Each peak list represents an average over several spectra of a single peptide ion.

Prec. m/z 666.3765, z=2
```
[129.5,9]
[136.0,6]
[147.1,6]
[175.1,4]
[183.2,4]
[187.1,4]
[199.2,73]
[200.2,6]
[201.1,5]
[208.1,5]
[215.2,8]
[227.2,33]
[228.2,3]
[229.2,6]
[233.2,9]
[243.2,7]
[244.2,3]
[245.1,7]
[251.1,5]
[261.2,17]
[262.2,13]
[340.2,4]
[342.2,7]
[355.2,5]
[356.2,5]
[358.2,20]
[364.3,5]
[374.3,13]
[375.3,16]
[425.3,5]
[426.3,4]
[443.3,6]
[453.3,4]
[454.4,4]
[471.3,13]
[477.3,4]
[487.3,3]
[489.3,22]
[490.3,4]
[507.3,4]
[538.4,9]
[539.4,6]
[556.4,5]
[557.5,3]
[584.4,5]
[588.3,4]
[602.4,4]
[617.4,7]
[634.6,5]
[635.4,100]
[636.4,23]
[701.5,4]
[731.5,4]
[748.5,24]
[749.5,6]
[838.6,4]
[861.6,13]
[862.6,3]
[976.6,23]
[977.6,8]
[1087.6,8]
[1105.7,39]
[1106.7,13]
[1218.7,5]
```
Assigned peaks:
147.1	y1
375.3	y3
538.4	y4
635.4	y5
748.5	y6
861.6	y7
976.6	y8
1105.7	y9
1218.7	y10
227.2	b2
471.3	b4
584.4	b5
245.1	y2-NH3
358.2	y3-NH3
617.4	y5-H2O
731.5	y6-NH3
1087.6	y9-H2O
453.3	b4-H2O
199.2	a2
443.3	a4
556.4	a5
636.4	y5 iso1
749.5	y6 iso1
862.6	y7 iso1
977.6	y8 iso1
1106.7	y9 iso1
Interpretation: LLEDLLPYLDK - very high, 99%
Modifications: none
Intensity explained: 67%

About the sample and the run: Organism: Zea mays. Dissociation method: HCD. MS2 resolution: low (0.5 m/z tolerance).